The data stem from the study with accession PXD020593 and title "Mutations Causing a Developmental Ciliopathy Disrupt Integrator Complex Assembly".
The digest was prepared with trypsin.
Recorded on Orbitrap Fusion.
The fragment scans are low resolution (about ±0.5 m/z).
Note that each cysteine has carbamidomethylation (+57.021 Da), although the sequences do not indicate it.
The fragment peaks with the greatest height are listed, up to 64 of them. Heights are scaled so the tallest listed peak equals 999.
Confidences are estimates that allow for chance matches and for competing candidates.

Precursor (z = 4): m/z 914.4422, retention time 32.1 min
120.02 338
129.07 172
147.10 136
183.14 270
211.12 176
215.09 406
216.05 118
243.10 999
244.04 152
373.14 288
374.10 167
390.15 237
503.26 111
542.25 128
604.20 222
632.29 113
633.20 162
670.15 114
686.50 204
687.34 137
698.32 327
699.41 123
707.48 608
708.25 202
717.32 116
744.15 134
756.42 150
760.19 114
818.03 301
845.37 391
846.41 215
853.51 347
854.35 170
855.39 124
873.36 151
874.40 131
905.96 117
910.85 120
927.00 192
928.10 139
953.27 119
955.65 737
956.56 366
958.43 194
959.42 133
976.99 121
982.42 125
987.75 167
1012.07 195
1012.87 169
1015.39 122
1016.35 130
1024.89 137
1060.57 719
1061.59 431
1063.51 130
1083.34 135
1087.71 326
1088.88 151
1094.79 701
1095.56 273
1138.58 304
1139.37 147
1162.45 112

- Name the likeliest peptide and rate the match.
  IEMPLSEDKDETFPLGFAFDTSTTHQLTINEK, probability 0.99

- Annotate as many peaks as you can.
  120.02	immonium F
129.07	y1-H2O
147.10	y1
215.09	a2
243.10	b2
373.14	y3-NH3
390.15	y3
503.26	y4
542.25	y9++
604.20	y5
707.48	y19+++
717.32	y6
818.03	y14++
845.37	y7
846.41	y7 13C
853.51	y15++
873.36	b15++
927.00	y16++
955.65	y17++
982.42	y8
1012.07	y18++
1060.57	y19++
1094.79	y29+++
1138.58	y30+++